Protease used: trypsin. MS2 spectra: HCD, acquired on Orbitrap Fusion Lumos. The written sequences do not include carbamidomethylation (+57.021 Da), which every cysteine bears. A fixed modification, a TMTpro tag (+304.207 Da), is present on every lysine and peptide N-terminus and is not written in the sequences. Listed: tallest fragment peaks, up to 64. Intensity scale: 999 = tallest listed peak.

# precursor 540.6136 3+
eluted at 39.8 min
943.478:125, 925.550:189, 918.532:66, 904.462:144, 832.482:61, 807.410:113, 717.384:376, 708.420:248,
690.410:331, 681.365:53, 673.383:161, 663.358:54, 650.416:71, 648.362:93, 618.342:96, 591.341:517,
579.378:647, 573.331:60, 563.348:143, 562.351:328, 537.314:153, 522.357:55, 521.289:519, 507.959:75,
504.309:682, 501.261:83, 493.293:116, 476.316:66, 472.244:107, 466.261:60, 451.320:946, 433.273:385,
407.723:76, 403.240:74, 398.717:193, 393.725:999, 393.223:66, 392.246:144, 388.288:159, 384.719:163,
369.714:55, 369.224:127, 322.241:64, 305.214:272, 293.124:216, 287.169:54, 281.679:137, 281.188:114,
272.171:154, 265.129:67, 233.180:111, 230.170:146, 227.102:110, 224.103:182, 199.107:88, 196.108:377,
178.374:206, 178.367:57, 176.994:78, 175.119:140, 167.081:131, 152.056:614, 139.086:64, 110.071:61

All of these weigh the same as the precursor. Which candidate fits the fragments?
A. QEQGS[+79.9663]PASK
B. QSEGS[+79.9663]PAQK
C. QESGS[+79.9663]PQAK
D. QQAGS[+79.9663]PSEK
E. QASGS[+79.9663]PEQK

QASGS[+79.9663]PEQK, choice E. A count of matched b and y ions gives 2 for A, 4 for B, 4 for C, 2 for D and 8 for E.

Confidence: 99%
Annotation:
| m/z | ion |
|---|---|
| 451.320 | y1+ |
| 504.309 | b2+ |
| 579.378 | y2+ |
| 591.341 | b3+ |
| 433.273 | b1+ |
| 717.384 | b5-H3PO4+ |
| 690.410 | y3-H2O+ |
| 562.351 | y2-NH3+ |
| 305.214 | whole tag |
| 708.420 | y3+ |
| 563.348 | a3+ |
| 281.679 | y2-NH3++ |
| 943.478 | b7-H3PO4+ |
| 227.102 | internal-PE |
| 648.362 | b4+ |
| 199.107 | internal-PE-CO |
| 507.959 | prec-H3PO4+++ |
| 403.240 | y4++ |
| 476.316 | a2+ |
| 466.261 | y6-H3PO4++ |
| 573.331 | b3-H2O+ |